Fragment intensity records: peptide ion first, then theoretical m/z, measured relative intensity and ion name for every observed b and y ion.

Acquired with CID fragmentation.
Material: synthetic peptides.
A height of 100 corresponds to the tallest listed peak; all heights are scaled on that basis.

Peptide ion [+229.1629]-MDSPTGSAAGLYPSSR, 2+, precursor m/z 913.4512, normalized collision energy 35
361.211	12 "b1"
446.236	17 "y4"
476.238	98 "b2"
563.270	23 "b3"
609.299	14 "y5"
660.322	1 "b4"
722.383	4 "y6"
733.350	2 "y15^2"
761.370	6 "b5"
779.405	14 "y7"
818.392	6 "b6"
850.442	10 "y8"
905.424	3 "b7"
921.479	6 "y9"
976.461	9 "b8"
1008.511	6 "y10"
1047.498	14 "b9"
1065.532	13 "y11"
1104.519	14 "b10"
1166.580	6 "y12"
1217.603	25 "b11"
1263.633	44 "y13"
1350.665	100 "y14"
1380.667	28 "b12"
1465.692	16 "y15"
1651.783	3 "b15"

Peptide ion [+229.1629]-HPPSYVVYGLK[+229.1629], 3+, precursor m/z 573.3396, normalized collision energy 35
355.226	5 "y4^2"
367.229	4 "b1"
376.276	26 "y1"
404.760	1 "y5^2"
406.219	5 "b5^2"
455.753	31 "b6^2"
489.360	17 "y2"
505.287	100 "b7^2"
546.381	50 "y3"
586.819	35 "b8^2"
615.329	53 "b9^2"
627.868	1 "y9^2"
671.871	28 "b10^2"
676.395	6 "y10^2"
709.445	35 "y4"
808.513	7 "y5"
811.430	2 "b5"
910.498	3 "b6"
1009.567	4 "b7"

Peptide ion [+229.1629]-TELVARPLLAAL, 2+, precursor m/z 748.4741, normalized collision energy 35
331.218	10 "b1"
412.771	1 "y8^2"
450.279	13 "b6^2"
460.260	29 "b2"
498.806	4 "b7^2"
555.348	30 "b8^2"
573.345	26 "b3"
583.369	13 "y11^2"
597.397	17 "y6"
611.890	21 "b9^2"
647.408	84 "b10^2"
672.413	34 "b4"
682.927	100 "b11^2"
753.498	2 "y7"
824.535	20 "y8"
899.551	15 "b6"
923.604	24 "y9"
1036.688	32 "y10"
1109.688	4 "b8"
1165.730	22 "y11"
1222.772	6 "b9"
1293.809	6 "b10"
1364.846	1 "b11"

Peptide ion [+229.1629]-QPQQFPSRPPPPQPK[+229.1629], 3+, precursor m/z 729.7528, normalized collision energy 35
358.229	19 "b1"
376.276	5 "y1"
398.250	5 "y5^2"
446.776	3 "y6^2"
473.328	17 "y2"
495.303	9 "y7^2"
573.353	1 "y8^2"
583.340	3 "b3"
599.830	38 "b8^2"
601.387	5 "y3"
648.357	2 "b9^2"
665.396	13 "y10^2"
696.883	6 "b10^2"
698.440	15 "y4"
711.399	7 "b4"
738.930	5 "y11^2"
745.409	2 "b11^2"
795.493	10 "y5"
802.959	5 "y12^2"
858.467	17 "b5"
866.988	3 "y13^2"
892.545	3 "y6"
906.491	1 "b14^2"
915.515	100 "y14^2"
989.598	16 "y7"
1042.552	1 "b7"
1198.653	3 "b8"
1329.784	3 "y10"

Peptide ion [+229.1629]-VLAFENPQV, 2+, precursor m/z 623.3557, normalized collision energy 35
246.145	1 "y2"
329.239	2 "b1"
343.198	47 "y3"
442.323	3 "b2"
457.241	11 "y4"
513.360	6 "b3"
586.283	3 "y5"
660.428	7 "b4"
733.352	4 "y6"
789.471	18 "b5"
804.389	2 "y7"
903.514	100 "b6"
917.473	2 "y8"

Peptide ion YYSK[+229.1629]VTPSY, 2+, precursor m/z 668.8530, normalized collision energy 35
269.113	9 "y2"
327.134	2 "b2"
366.166	100 "y3"
414.166	1 "b3"
467.214	22 "y4"
486.274	3 "b6^2"
505.790	6 "y7^2"
534.800	7 "b7^2"
566.282	3 "y5"
771.424	4 "b4"
870.492	15 "b5"
971.540	65 "b6"
1010.572	3 "y7"

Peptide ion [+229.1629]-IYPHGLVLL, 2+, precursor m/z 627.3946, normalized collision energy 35
370.718	4 "b4^2"
399.229	23 "b5^2"
456.271	48 "y8^2"
505.305	100 "b7^2"
561.847	48 "b8^2"
740.429	6 "b4"
910.535	2 "b6"
911.535	1 "y8"
1009.603	1 "b7"

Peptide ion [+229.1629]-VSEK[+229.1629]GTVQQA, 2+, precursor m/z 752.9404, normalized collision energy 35
329.239	10 "b1"
346.172	1 "y3"
416.271	3 "b2"
480.300	2 "b5^2"
480.787	1 "y7^2"
530.824	23 "b6^2"
545.313	9 "b3"
546.288	2 "y5"
580.358	28 "b7^2"
588.825	7 "y9^2"
644.387	58 "b8^2"
708.417	100 "b9^2"
902.571	5 "b4"
959.593	5 "b5"
960.568	12 "y7"
1060.640	6 "b6"
1089.610	3 "y8"
1159.709	12 "b7"
1176.642	16 "y9"
1287.767	6 "b8"